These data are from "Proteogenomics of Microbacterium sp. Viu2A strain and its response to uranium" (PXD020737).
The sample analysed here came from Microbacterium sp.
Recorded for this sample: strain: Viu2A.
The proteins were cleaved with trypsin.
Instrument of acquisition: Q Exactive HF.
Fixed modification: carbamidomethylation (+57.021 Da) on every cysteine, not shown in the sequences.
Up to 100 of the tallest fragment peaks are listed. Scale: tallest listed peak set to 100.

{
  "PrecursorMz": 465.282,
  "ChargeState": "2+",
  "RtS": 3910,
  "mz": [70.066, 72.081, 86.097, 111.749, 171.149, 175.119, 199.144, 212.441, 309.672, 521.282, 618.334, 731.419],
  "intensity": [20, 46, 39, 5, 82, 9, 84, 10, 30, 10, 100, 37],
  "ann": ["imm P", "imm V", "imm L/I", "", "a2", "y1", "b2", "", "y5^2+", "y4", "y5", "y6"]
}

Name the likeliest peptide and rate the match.
VVLPQAFR
Match confidence: confident, 99%

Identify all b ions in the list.
b2.

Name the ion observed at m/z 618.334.
The signal at m/z 618.334 corresponds to y5, namely the last 5 residues (PQAFR), charge 1+.

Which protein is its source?
Amino acid ABC transporter substrate-binding protein/permease (PWF71_02280, A0AAJ6ARJ2, Microbacterium maritypicum), residues 412 to 419; it is shared, with other genes numbering 2.

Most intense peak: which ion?
m/z 618.334, ion y5, the last 5 residues (PQAFR), charge 1+.